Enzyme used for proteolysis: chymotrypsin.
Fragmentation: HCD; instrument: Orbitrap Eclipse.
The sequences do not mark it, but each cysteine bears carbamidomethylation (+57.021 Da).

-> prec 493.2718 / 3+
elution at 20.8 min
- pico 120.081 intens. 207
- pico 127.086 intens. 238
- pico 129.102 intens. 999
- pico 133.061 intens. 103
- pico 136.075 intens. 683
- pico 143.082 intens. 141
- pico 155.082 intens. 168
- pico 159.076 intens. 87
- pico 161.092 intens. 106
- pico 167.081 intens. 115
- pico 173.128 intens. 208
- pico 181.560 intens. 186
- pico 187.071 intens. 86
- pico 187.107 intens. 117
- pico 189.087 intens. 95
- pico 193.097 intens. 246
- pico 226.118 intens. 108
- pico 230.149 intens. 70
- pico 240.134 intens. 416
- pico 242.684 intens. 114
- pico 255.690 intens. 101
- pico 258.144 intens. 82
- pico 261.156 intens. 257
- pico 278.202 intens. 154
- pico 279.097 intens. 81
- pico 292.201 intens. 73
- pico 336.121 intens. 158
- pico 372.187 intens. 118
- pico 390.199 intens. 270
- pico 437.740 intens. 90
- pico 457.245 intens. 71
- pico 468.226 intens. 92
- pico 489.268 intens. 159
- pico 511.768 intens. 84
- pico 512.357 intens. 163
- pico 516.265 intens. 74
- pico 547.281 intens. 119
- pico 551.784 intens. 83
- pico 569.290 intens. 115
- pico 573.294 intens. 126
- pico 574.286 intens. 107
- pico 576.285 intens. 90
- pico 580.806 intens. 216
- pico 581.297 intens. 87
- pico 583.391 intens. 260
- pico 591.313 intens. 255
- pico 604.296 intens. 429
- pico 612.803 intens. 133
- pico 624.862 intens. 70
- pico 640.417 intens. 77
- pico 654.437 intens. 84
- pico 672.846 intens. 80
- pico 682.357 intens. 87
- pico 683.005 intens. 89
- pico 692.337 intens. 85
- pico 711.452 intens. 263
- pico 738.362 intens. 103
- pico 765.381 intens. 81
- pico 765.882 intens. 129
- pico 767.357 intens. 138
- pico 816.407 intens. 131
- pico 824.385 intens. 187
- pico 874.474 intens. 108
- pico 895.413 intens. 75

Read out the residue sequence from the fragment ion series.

The precursor at m/z 493.2718 with charge 3+ has a neutral mass of 1476.794 Da.

y ladder from the C-terminus, baseline water + proton = 19.018:
y1 133.061: +114.043 = N
y2 261.156: +128.095 = K
y3 390.199: +129.043 = E
y4 489.268: +99.069 = V
y5 604.296: +115.028 = D
y6 767.357: +163.061 = Y
y7 824.385: +57.028 = G
y8 895.413: +71.028 = A
Step from the final y ion to the whole peptide (MH+): 582.39 = an unassigned stretch

The b series goes from the N-terminus, and its starting value is a proton (1.007):
b(n) 512.357: +511.350 = an unassigned stretch
b(n) 583.391: +71.034 = A
b(n) 654.437: +71.046 = A
b(n) 711.452: +57.015 = G

Together the steps give [511.350]AAGYDVEKN, with each open stretch written as its mass.

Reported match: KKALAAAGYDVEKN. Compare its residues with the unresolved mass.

KKALA accounts for the 511.350 gap (calc. 511.348).
Its calculated mass is 1476.794 Da, and the precursor gives 1476.794.

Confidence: 99%
Annotation: 133.061 = y1; 261.156 = y2; 390.199 = y3; 489.268 = y4; 604.296 = y5; 767.357 = y6; 824.385 = y7; 895.413 = y8; 129.102 = b2++; 512.357 = b5; 583.391 = b6; 292.201 = b6++; 654.437 = b7; 711.452 = b8; 372.187 = y3-H2O; 143.082 = internal AA; 230.149 = internal EK-CO; 240.134 = internal EK-H2O; 258.144 = internal EK; 279.097 = internal YD; 336.121 = internal GYD; 136.075 = immonium Y